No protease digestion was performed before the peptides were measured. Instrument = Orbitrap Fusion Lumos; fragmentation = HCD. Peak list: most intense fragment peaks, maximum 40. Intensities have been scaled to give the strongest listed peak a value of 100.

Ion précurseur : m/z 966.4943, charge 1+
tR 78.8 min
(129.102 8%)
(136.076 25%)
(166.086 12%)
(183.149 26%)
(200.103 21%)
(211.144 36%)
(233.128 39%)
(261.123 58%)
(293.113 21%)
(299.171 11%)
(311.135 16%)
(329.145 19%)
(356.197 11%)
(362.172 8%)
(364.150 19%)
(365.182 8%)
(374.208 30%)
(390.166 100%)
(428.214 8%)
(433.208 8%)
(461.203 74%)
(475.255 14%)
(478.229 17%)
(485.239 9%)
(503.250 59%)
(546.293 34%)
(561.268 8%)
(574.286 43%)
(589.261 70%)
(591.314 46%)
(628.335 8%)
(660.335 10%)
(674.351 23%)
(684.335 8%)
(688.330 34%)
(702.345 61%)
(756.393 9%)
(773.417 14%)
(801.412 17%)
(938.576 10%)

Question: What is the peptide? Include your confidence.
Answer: {"LPYEAQVF": 0.99}

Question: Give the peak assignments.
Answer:
ion	m/z
Imm-Y	136.08
y1	166.09
a2	183.15
b2	211.14
internal AQV	299.17
internal EAQ-H2O	311.14
internal EAQ	329.15
internal YEA	364.15
b3	374.21
internal PYE	390.17
internal EAQV	428.21
internal PYEA	461.20
a4	475.26
b4-H2O	485.24
b4	503.25
a5	546.29
b5	574.29
internal PYEAQ	589.26
a6	674.35
b6-H2O	684.34
internal PYEAQV	688.33
b6	702.35
a7	773.42
b7	801.41

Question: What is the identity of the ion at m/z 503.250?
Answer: m/z 503.250 is labelled b4, which refers to the first 4 residues (LPYE), charge 1+.

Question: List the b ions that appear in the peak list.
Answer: b2, b3, b4, b5, b6 and b7.

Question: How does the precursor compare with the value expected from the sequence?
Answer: A theoretical m/z of 966.4931 puts the error at +1.2 ppm.